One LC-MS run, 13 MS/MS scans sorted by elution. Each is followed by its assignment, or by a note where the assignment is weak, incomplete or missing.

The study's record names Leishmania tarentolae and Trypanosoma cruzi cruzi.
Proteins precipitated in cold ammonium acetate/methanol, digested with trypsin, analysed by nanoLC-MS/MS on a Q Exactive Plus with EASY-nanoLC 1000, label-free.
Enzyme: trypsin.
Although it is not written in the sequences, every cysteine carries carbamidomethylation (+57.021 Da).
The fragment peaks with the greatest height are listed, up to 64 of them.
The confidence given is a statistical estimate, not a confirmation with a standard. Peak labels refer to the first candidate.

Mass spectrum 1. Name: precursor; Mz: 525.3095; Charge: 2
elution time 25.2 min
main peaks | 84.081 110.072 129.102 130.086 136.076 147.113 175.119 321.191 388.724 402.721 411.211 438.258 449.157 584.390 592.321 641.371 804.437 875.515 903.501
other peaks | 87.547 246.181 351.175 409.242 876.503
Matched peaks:
* 147.11 = y_1
* 246.18 = y_2
* 409.24 = y_3
* 641.37 = b_5
* 321.19 = b_5^2
* 804.44 = b_6
* 402.72 = b_6^2
* 903.50 = b_7
* 129.10 = y_1-H2O
* 130.09 = y_1-NH3
* 388.72 = y_6-NH3^2
* 875.52 = a_7
* 84.08 = immonium K-NH3
* 136.08 = immonium Y
Top candidate: KQRLDYVK
Probability: 0.65
Observed mass: 1048.604 Da

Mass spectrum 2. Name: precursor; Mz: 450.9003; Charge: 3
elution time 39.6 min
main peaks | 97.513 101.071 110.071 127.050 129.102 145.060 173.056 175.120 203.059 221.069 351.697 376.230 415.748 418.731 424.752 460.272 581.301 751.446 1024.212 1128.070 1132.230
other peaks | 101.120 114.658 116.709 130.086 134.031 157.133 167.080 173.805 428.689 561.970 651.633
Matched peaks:
* 751.45 = y_6
* 376.23 = y_6^2
* 424.75 = y_7^2
* 460.27 = y_8^2
* 173.06 = b_2
* 129.10 = y_1-H2O
* 130.09 = y_1-NH3
* 415.75 = y_7-H2O^2
* 581.30 = y_10-NH3^2
* 145.06 = a_2
* 101.07 = immonium Q
* 110.07 = immonium H
Top candidate: GDQMAPPKELHK
Probability: 0.85
Elemental formula: C58H95N17O18S
Precursor error: +2.1 ppm
Share of listed intensity explained: 54%
Cleavages seen: 4 of 11
Observed mass: 1349.679 Da

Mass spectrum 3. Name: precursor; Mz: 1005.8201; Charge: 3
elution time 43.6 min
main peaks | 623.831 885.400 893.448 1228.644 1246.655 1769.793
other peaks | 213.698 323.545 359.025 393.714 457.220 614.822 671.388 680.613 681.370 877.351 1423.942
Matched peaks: nothing assigned
Top candidate: unidentified
Observed mass: 3014.438 Da

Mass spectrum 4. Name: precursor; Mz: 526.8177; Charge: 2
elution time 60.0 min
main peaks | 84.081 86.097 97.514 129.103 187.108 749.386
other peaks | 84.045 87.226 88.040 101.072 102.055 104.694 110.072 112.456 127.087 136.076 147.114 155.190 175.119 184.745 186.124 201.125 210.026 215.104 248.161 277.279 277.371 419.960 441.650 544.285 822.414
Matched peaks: nothing assigned
Top candidate: no peptide assigned
Observed mass: 1051.621 Da

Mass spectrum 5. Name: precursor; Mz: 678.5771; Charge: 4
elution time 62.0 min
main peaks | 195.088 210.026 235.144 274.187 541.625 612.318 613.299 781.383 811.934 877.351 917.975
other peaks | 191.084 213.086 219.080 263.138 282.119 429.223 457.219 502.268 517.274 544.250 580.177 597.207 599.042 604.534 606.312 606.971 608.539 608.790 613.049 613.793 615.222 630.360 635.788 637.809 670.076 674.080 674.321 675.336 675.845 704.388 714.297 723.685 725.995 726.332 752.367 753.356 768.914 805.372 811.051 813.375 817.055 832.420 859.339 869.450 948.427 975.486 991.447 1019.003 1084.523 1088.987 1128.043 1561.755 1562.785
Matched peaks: nothing assigned
Top candidate: no confident match
Observed mass: 2710.279 Da

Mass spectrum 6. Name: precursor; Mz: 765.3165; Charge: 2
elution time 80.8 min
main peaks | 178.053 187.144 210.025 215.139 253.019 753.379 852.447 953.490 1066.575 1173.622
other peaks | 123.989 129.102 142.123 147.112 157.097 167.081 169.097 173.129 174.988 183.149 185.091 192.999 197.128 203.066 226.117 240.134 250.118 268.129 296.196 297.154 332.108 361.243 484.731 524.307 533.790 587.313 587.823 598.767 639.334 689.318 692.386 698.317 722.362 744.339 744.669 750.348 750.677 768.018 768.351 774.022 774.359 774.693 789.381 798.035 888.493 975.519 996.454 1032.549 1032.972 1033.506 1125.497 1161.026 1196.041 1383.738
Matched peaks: nothing assigned
Top candidate: unassigned
Observed mass: 1528.618 Da

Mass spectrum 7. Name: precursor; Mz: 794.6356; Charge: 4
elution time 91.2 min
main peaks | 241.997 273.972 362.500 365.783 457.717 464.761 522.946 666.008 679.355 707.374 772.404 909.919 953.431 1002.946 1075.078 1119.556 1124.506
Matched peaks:
* 464.76 = y_7^2
* 679.36 = y_11^2
* 909.92 = b_17^2
* 953.43 = b_18^2
* 1124.51 = b_21^2
Top candidate: [Gln->pyro-Glu]-QPTTDTRRPGVYSSSSDSVQDVLCQPRR
Probability: 0.60
Observed mass: 3174.513 Da

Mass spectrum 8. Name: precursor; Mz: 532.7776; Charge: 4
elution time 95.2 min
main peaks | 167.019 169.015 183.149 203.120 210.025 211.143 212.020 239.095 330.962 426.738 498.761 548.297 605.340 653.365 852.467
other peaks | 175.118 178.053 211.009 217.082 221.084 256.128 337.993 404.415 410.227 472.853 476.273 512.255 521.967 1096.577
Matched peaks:
* 175.12 = y_1
* 512.26 = y_4
* 498.76 = y_8^2
* 548.30 = y_9^2
* 653.37 = y_11^2
* 203.12 = a_2
Top candidate: VMSEGGYVPLVDLQKHAER
Probability: 0.90
Elemental formula: C93H150N26O29S
Precursor error: +1.4 ppm
Share of listed intensity explained: 19%
Cleavages seen: 5 of 18
Observed mass: 2127.081 Da

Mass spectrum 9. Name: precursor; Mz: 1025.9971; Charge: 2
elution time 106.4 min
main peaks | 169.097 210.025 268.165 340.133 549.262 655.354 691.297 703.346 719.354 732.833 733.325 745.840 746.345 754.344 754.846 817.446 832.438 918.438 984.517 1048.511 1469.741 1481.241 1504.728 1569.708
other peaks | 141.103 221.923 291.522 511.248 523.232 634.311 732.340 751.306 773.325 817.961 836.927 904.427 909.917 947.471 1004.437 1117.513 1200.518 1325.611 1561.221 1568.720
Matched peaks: nothing assigned
Top candidate: none found
Observed mass: 2049.980 Da
Part of the spectrum fits: LTPAVNENYTDIPVSNM[Oxidation]R [z=2] - y_4 523.23, y_6 719.35, y_7 832.44, y_9 1048.51, y_11 1325.61

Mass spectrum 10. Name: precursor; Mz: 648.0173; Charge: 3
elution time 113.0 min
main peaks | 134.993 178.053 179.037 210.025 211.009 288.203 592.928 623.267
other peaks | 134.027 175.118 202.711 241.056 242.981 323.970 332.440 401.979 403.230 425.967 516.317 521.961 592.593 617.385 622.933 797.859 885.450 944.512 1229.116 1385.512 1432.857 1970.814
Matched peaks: nothing assigned
Top candidate: unassigned
Observed mass: 1941.030 Da

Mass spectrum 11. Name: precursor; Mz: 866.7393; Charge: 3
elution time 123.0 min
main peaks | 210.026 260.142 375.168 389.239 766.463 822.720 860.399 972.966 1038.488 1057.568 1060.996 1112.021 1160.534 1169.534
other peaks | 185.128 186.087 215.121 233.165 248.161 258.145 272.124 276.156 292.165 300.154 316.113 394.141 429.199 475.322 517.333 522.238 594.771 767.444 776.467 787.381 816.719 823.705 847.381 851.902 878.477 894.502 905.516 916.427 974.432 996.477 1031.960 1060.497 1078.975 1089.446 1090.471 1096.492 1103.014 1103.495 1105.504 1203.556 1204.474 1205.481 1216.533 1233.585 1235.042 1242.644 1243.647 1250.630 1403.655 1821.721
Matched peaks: nothing assigned
Top candidate: no confident match
Observed mass: 2597.196 Da

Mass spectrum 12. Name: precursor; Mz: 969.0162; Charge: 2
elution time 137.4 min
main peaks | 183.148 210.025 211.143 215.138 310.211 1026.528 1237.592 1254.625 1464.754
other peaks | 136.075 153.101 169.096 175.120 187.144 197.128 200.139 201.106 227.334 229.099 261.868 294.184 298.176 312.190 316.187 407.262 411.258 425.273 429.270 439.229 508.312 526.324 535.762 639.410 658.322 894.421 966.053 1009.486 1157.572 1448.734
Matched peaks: nothing assigned
Top candidate: none found
Observed mass: 1936.018 Da

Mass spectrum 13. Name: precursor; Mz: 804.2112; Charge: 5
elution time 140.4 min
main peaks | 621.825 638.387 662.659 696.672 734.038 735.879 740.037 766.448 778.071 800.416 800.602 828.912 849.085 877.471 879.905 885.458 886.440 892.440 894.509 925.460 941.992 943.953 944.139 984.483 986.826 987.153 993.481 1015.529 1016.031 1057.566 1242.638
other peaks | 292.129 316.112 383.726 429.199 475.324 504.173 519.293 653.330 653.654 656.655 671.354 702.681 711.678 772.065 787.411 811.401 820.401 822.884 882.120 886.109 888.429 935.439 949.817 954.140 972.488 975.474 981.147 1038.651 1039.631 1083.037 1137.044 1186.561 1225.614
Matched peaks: nothing assigned
Top candidate: unknown
Observed mass: 4016.020 Da